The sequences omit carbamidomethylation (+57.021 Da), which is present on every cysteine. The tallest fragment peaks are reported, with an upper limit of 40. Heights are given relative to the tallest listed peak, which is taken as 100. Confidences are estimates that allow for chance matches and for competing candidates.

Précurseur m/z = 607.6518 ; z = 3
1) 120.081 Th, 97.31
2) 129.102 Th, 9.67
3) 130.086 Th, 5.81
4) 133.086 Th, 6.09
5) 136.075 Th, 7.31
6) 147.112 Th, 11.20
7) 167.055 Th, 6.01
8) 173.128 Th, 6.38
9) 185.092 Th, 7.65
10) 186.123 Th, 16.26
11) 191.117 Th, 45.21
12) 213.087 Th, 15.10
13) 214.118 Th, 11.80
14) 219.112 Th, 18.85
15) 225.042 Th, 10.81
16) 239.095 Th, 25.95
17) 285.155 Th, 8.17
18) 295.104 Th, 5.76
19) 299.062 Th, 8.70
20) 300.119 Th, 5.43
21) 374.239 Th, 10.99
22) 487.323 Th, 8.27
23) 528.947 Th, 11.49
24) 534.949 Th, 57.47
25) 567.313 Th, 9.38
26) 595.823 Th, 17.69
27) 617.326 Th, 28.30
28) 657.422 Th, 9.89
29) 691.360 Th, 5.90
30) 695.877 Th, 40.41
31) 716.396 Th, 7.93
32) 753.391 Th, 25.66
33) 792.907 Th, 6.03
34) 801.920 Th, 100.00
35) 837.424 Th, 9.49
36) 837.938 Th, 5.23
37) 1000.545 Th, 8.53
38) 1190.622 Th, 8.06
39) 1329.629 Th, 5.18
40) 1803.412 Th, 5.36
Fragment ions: 147.112 y1, 374.239 y4, 487.323 y5, 657.422 y7, 567.313 y11 2+, 1190.622 y12, 595.823 y12 2+, 695.877 y14 2+, 753.391 y15 2+, 801.920 y16 2+, 534.949 y16 3+, 837.424 y17 2+, 219.112 b2, 129.102 y1-H2O, 130.086 y1-NH3, 792.907 y16-H2O 2+, 191.117 a2, 185.092 internal PD-CO, 213.087 internal PD, 300.119 internal PDS, 120.081 F immonium
First choice: FAPDSIGPEVEGLIGGLK with a sodium ion in place of a proton (+21.982 Da); the site is not settled (high, 90%)
Source protein: Phosphoglycerate kinase (AXG93_1543s1030, A0A176VXE6)
Protein positions: 191-208
Protein's organism: Marchantia polymorpha

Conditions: Material from Marchantia polymorpha was analysed. Experimental condition: run type: fraction series; material: thallus with rhizoids; pooled conditions: Tak-1, Tak-2, Mpfer-1, Mpmri-1; extract: strong cation exchange fractionation; fraction: SCX fraction 6. Peptides were generated by digestion with trypsin. For these measurements the instrument was Q Exactive Plus and fragmentation was done by HCD.